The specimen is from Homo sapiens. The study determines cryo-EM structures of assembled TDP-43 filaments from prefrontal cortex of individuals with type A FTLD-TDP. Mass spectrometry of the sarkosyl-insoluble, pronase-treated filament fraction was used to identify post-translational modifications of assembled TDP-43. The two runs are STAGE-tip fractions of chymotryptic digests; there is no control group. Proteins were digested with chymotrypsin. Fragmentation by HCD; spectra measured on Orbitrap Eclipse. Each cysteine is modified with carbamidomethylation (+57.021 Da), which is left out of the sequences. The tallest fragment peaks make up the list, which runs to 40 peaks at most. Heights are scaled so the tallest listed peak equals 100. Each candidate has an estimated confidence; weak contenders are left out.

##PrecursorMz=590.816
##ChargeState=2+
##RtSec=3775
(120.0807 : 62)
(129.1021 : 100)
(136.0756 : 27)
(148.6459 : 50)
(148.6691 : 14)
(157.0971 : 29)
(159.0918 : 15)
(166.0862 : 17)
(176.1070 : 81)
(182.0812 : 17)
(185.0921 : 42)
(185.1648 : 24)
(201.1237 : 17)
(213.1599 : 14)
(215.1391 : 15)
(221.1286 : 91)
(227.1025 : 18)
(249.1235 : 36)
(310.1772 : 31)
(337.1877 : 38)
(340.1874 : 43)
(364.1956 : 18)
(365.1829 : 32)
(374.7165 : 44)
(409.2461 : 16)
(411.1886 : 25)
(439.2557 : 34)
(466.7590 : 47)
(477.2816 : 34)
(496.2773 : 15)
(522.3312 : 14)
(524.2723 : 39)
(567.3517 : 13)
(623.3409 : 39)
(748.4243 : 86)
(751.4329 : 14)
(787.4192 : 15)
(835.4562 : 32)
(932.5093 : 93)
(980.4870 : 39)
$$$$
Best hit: FTPSPEIVKY
Confidence in the match: 99%
Modified residues: none
Molecular formula: C57H85N11O16
Calculated mass: 1179.6176 Da
Explained intensity: 64%
Bonds covered: 7 of 9
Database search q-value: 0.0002
Protein match: Polyribonucleotide nucleotidyltransferase 1, mitochondrial (PNPT1, Q8TCS8)
Taxon: Homo sapiens
Order taken from the database: F1-T2, P5-E6
Fragment annotation:
mz,ion
120.08,imm. F
136.08,imm. Y
157.10,PS-CO internal
182.08,y1
185.09,PS internal
185.16,IV-CO internal
213.16,IV internal
221.13,a2
227.10,PE internal
249.12,b2
310.18,y2
340.19,PEI internal
374.72,y6^2+
409.25,y3
411.19,PSPE internal
439.26,PEIV internal
466.76,y8^2+
522.33,y4
524.27,PSPEI internal
567.35,PEIVK internal
623.34,PSPEIV internal
748.42,y6
835.46,y7
932.51,y8